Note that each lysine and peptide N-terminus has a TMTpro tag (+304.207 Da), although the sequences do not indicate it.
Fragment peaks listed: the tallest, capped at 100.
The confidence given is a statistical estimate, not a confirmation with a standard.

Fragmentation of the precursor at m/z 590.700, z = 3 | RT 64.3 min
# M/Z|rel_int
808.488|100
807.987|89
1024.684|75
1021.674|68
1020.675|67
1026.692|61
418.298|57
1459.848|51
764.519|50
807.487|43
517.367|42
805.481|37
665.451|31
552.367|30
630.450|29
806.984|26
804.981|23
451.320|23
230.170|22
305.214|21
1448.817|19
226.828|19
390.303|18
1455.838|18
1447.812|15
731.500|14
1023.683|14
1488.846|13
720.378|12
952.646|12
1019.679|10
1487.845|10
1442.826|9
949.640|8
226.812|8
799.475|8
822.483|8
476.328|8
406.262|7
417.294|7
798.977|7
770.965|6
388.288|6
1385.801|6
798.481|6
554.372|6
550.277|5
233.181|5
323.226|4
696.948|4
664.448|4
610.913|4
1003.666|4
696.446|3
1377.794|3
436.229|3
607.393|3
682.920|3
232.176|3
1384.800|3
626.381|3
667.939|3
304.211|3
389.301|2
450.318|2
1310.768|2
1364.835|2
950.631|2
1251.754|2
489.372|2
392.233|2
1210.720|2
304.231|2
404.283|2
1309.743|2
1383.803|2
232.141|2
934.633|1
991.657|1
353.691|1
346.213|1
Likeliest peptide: TIKVGINGFGR [highly likely, 90%]
Chemical formula: C68[13C]14H138N18[15N]4O20 | Theoretical neutral mass: 1769.0809 Da | Share of listed intensity explained: 7% | Bonds covered: 9 of 10 | Measured neutral mass: 1769.078 Da | Order not shown by the fragments: G10-R11
Assignments:
y2 232.141
y4 436.229
y5 550.277
y7 720.378
y9 1251.754
y9++ 626.381
y10 1364.835
y10++ 682.920
b1 406.262
b3++ 476.328
b5++ 554.372
b6++ 610.913
b7++ 667.939
b8++ 696.446
b3-NH3 934.633
tag ion 305.214
b8++ isotope 696.948

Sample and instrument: The digest was prepared with trypsin. The instrument used was Orbitrap Fusion Lumos.